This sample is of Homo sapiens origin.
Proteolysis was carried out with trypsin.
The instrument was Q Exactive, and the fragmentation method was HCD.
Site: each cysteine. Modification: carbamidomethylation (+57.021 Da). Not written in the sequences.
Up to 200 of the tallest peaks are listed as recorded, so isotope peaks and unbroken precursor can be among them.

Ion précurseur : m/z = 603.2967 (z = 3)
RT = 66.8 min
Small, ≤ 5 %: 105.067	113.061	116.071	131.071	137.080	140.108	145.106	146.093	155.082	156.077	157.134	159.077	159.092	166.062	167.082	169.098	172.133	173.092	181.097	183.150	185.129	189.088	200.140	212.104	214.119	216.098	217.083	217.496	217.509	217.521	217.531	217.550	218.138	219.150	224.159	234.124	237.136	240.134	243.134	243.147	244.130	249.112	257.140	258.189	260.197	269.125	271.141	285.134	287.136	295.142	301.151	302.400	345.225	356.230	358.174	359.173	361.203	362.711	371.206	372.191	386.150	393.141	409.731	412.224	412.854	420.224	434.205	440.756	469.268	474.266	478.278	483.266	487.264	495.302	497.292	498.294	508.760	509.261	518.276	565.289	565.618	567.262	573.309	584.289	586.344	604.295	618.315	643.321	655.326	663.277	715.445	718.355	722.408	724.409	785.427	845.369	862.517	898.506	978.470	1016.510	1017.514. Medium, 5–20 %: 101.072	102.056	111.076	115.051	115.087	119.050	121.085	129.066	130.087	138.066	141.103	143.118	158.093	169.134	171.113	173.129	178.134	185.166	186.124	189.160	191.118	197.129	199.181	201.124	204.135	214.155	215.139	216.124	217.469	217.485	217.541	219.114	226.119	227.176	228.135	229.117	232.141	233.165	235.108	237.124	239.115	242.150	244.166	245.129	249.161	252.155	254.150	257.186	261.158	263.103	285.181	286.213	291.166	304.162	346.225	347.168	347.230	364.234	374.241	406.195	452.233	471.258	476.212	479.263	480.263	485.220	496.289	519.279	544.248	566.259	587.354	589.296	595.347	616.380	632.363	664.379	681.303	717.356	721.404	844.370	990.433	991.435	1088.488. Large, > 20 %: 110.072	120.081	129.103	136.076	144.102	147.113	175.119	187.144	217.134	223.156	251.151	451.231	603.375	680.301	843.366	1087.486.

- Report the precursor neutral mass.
  The m/z less the proton mass (1.00728), all multiplied by 3, is 1806.868 Da.

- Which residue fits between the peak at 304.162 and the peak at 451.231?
  Delta = 147.069; match: phenylalanine (F) (residue mass 147.068).

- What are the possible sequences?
  1. HLLDK[GG]PFYNDFER, secure

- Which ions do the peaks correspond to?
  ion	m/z
imm. H	110.072
imm. F	120.081
b2	251.151
imm. Y	136.076
a2	223.156
y1	175.119
y6	843.366
y5	680.301
y3	451.231
PF-28 internal	217.134
y8	1087.486
b4	479.263
y6 iso1	844.370
y4	566.259
DF-28 internal	235.108
y7	990.433
y8 iso1	1088.488
b3-18	346.225
y5 iso1	681.303
LL-28 internal	199.181
PF internal	245.129
LD-28 internal	201.124
DF internal	263.103
b3	364.234
b5	721.404
b2 iso1	252.155
LD internal	229.117
LL internal	227.176
imm. F iso1	121.085
y7 iso1	991.435
LDK[GG] internal	471.258
imm. H iso1	111.076
imm. E	102.056
y8^2	544.248
y3^2	226.119
y3 iso1	452.233
y2	304.162
b4 iso1	480.263
y1-17	158.093
y5-17	663.277
imm. Y iso1	137.080
y6 iso2	845.369
b7^2	483.266
DK[GG] internal	358.174
y2-17	287.136
b4^2	240.134
YND internal	393.141
b5^2	361.203
a2 iso1	224.159
y3-17	434.205
y4 iso1	567.262
K[GG]PF internal	487.264
b6^2	409.731
b5 iso1	722.408

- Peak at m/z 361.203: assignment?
  Peak m/z 361.203 -> b5^2: the first 5 residues (HLLDK), charge 2+.

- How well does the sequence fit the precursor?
  Using the theoretical m/z of 603.2969, one obtains an error of -0.4 ppm.

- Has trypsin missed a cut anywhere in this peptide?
  No site was missed.

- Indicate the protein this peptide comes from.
  Polyunsaturated fatty acid 5-lipoxygenase (ALOX5, P09917), residues 36 to 48.